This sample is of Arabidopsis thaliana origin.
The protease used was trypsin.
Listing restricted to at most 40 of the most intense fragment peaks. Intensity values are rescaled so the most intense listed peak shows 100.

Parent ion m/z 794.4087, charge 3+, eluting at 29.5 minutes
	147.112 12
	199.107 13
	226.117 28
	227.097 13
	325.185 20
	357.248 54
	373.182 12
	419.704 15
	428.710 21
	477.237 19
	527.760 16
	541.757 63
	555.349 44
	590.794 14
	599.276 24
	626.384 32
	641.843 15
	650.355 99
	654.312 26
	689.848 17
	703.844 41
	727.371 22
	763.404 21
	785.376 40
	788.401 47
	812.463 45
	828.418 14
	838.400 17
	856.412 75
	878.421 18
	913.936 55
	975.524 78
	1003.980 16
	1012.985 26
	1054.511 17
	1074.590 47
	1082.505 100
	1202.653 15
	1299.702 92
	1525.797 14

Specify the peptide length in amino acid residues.
The peptide is 20 residues long.

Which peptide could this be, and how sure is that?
{"SREPEKEPEPQVYWAPTPLK": "confident, 99%"}

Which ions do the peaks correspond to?
147.112 = y1; 199.107 = int(PT); 226.117 = int(PQ); 325.185 = int(PQV); 357.248 = y3; 373.182 = b3; 419.704 = b7-H2O++; 428.710 = b7++; 477.237 = b8++; 541.757 = b9++; 555.349 = y5; 599.276 = b5; 626.384 = y6; 641.843 = y11-NH3++; 650.355 = y11++; 654.312 = b11++; 703.844 = b12++; 727.371 = b6; 763.404 = y13++; 785.376 = b13++; 788.401 = precursor-H2O+++; 812.463 = y7; 828.418 = a7; 838.400 = b7-H2O; 856.412 = b7; 878.421 = b14++; 913.936 = b15++; 975.524 = y8; 1003.980 = b17-H2O++; 1012.985 = b17++; 1054.511 = a9; 1074.590 = y9; 1082.505 = b9; 1202.653 = y10; 1299.702 = y11; 1525.797 = y13